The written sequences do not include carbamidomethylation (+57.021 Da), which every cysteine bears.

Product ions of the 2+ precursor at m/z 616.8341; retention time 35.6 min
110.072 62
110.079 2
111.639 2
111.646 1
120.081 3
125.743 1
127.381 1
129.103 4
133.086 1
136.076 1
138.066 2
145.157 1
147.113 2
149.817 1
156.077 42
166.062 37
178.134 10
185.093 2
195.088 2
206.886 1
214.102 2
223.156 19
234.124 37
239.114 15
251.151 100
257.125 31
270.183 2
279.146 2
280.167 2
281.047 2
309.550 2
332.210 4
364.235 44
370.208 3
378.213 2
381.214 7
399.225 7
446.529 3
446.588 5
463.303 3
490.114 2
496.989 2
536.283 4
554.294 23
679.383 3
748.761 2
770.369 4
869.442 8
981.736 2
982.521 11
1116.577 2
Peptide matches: {"IHLVSEPSITH": 0.99}
Theoretical neutral mass: 1231.6561 Da; Precursor mass error: -2.0 ppm; Share of listed intensity explained: 72%; Bond coverage: 7 of 10; From protein: DNA repair protein XRCC4 (XRCC4, Q13426); Position in protein: 8-18; Measured neutral mass: 1231.654 Da
Fragment ions:
110.072 62 immonium H
110.079 2 ?
111.639 2 ?
111.646 1 ?
120.081 3 ?
125.743 1 ?
127.381 1 ?
129.103 4 ?
133.086 1 ?
136.076 1 ?
138.066 2 y(1)-H2O
145.157 1 ?
147.113 2 ?
149.817 1 ?
156.077 42 y(1)
166.062 37 ?
178.134 10 ?
185.093 2 int PS
195.088 2 ?
206.886 1 ?
214.102 2 ?
223.156 19 a(2)
234.124 37 ?
239.114 15 y(2)-H2O
251.151 100 b(2)
257.125 31 y(2)
270.183 2 ?
279.146 2 ?
280.167 2 ?
281.047 2 ?
309.550 2 ?
332.210 4 ?
364.235 44 b(3)
370.208 3 y(3)
378.213 2 ?
381.214 7 ?
399.225 7 int PSIT
446.529 3 ?
446.588 5 ?
463.303 3 b(4)
490.114 2 ?
496.989 2 ?
536.283 4 y(5)-H2O
554.294 23 y(5)
679.383 3 b(6)
748.761 2 ?
770.369 4 y(7)
869.442 8 y(8)
981.736 2 ?
982.521 11 y(9)
1116.577 2 ?

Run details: Material from Homo sapiens was analysed. The data were collected using HCD fragmentation.